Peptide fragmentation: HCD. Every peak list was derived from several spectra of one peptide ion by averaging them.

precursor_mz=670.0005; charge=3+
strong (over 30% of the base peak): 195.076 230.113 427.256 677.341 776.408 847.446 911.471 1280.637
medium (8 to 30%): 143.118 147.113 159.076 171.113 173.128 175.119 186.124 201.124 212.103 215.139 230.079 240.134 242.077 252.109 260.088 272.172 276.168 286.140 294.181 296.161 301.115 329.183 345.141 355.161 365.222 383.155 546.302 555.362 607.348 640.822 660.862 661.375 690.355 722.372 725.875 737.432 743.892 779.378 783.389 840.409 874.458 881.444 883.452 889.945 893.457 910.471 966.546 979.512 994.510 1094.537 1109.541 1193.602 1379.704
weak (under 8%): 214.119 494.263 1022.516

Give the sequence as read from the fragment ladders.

The precursor appears at m/z 670.0005 with charge 3+; its neutral mass is 2006.980 Da.

Reading from the C-terminal end, the y series starts at water plus a proton (19.018):
y1 147.113: +128.095 = K
y2 294.181: +147.068 = F
y3 365.222: +71.041 = A
y4 494.263: +129.041 = E
y5 607.348: +113.085 = L/I
y6 722.372: +115.024 = D
y8 979.512: +257.140 = tentatively E + K, or R + T, order unknown
y9 1094.537: +115.025 = D
y10 1193.602: +99.065 = V
y11 1280.637: +87.035 = S
y12 1379.704: +99.067 = V
Remainder from the last y ion to MH+: 628.28 = unidentified residues

The b ions, taken from the N-terminus, build up from a proton (1.007):
b2 230.113: +229.106 = tentatively Q + T, order unknown
b3 329.183: +99.070 = V

Across the two ladders, b 329.183 to the complement of y 1379.704: 300.11 = tentatively H + Y, or N + W, order unknown

What the steps support is {229.106}V{300.11}VSVD{257.140}DLEAFK; they leave the rest open. I and L are not distinguished.

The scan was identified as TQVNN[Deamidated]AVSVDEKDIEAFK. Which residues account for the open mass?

229.106 Da is TQ, whose residues add up to 229.106.
300.11 Da is NN[Deamidated]A, whose residues add up to 300.107.
257.140 Da is EK, whose residues add up to 257.138.
Calculated mass 2006.980 Da; observed 2006.980 Da.

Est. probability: 0.85
Close rivals: TQVN[Deamidated]NAVSVDEKDIEAFK - 0.10
Annotation (top candidate): b2 at 230.113 | y11 at 1280.637 | y9 at 1094.537 | y15^2 at 840.409 | y14^2 at 783.389 | y1 at 147.113 | y13^2 at 725.875 | y16^2 at 889.945 | y12^2 at 690.355 | NN[Deamidated]A internal at 301.115 | y11^2 at 640.822 | b3 at 329.183 | y2 at 294.181 | y12 at 1379.704 | y8 at 979.512 | y6 at 722.372 | b2-H2O at 212.103 | y10 at 1193.602 | y2-H2O at 276.168 | y3 at 365.222 | N[Deamidated]AV internal at 286.140 | y5 at 607.348 | y4 at 494.263